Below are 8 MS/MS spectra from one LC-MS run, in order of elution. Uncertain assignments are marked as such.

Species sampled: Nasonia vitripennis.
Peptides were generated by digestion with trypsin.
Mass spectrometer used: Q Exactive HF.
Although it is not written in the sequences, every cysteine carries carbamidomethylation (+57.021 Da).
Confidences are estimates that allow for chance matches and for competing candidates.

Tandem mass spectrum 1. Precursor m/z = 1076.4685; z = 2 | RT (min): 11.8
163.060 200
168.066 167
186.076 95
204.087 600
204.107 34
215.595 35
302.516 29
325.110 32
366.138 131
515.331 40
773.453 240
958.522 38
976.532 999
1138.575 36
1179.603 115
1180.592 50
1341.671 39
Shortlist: no confident match

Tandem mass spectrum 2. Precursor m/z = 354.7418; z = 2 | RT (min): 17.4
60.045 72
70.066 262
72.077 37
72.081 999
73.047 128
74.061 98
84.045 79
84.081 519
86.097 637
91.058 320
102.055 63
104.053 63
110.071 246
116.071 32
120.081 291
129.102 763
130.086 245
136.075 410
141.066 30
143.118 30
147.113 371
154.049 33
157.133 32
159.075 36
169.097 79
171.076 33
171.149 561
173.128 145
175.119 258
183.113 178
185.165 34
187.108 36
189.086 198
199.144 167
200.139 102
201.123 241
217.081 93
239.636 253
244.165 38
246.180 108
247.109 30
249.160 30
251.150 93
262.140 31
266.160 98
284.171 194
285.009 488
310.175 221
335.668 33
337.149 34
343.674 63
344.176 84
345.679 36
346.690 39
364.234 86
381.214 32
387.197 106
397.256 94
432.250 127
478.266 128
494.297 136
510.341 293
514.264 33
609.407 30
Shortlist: unidentified

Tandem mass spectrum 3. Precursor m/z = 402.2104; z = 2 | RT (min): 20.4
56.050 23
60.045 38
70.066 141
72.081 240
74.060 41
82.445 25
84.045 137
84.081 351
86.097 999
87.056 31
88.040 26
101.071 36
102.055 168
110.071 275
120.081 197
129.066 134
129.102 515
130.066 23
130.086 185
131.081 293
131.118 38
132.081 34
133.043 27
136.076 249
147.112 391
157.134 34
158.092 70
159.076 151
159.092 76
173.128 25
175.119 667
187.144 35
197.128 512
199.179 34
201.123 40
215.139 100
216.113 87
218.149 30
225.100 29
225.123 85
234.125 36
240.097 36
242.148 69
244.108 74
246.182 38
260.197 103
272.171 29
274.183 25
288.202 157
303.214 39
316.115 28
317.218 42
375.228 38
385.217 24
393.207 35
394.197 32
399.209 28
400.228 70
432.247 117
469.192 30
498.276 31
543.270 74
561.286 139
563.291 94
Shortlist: none found

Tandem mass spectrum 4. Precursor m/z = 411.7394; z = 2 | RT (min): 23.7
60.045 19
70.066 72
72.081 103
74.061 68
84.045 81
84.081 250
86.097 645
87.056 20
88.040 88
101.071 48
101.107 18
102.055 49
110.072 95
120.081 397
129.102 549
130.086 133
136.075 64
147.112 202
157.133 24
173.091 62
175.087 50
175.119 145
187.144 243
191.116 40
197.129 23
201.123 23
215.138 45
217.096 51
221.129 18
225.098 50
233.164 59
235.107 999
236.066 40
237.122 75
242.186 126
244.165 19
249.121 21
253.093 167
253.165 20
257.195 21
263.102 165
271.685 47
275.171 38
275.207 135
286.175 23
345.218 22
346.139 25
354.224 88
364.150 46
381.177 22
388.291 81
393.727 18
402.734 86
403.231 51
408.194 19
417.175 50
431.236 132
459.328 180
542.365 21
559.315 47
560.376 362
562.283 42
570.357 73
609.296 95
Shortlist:
1. DFTALKK | strong
Mods: none; Explained intensity: 70%; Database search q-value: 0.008
Ions assigned:
74.06	Imm-T
84.08	Imm-K-NH3
86.10	Imm-L/I
88.04	a1
101.11	Imm-K
120.08	Imm-F
129.10	y1-H2O
130.09	y1-NH3
147.11	y1
173.09	internal TA
221.13	internal FT-CO
235.11	a2
242.19	internal LK
249.12	internal FT
257.20	y2-H2O
263.10	b2
271.69	y5-H2O 2+
275.21	y2
286.18	internal TAL
345.22	y6-H2O 2+
346.14	b3-H2O
354.22	y6 2+
364.15	b3
388.29	y3
402.73	precursor-H2O 2+
417.18	b4-H2O
459.33	y4
542.37	y5-H2O
560.38	y5

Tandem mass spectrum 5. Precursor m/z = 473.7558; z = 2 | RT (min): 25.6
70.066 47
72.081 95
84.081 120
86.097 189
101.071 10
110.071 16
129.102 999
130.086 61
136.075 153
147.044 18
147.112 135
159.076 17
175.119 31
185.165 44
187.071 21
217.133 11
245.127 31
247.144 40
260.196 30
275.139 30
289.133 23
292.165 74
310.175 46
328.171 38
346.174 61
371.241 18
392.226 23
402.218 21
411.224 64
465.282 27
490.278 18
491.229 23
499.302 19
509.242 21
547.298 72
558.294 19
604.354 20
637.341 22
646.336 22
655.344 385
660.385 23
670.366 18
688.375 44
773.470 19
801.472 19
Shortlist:
1. YKHEELK | weak
Ions assigned:
84.08	Imm-K-NH3
86.10	Imm-L/I
110.07	Imm-H
129.10	y1-H2O
130.09	y1-NH3
136.08	Imm-Y
147.11	y1
260.20	y2
275.14	b2-NH3
292.17	b2
328.17	y5 2+
392.23	y6 2+
637.34	y5-H2O
655.34	y5

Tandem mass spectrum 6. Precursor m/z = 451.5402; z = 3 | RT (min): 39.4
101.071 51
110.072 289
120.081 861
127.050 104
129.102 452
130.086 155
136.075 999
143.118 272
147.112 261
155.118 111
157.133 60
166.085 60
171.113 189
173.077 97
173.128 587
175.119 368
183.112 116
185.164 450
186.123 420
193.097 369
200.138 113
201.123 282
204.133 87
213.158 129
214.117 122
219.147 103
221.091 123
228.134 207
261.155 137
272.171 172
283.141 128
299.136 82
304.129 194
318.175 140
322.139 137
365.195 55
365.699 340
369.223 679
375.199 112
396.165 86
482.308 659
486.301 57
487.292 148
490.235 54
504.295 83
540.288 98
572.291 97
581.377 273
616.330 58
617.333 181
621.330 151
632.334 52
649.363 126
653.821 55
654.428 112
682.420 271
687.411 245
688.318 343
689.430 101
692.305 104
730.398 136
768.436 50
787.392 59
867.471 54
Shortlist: no confident match
Part of the spectrum fits: GYTVLPPR (2+, m/z 451.76): y1 175.12, b2 221.09, y2 272.17, b3 322.14, y3 369.22, y4 482.31, y5 581.38, y6 682.42

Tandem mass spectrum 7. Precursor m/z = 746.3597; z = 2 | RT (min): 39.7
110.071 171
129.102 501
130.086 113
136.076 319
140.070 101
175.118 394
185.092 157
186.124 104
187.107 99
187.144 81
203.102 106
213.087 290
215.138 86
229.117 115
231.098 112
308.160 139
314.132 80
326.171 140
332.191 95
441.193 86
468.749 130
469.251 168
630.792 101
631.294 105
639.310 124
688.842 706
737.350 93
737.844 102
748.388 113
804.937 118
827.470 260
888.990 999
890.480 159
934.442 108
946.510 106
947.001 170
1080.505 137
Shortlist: not identified

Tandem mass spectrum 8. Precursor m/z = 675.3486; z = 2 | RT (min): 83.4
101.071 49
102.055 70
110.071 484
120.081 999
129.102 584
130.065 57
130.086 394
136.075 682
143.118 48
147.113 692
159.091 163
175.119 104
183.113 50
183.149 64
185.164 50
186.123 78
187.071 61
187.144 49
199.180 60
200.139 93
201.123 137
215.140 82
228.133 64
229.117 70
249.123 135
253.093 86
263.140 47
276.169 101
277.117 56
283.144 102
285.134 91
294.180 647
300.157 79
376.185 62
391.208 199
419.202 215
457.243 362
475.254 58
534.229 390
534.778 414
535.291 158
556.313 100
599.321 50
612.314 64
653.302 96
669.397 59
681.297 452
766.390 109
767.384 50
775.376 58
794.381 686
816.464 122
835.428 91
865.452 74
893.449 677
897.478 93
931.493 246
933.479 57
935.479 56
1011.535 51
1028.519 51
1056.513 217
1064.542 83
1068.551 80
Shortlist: none found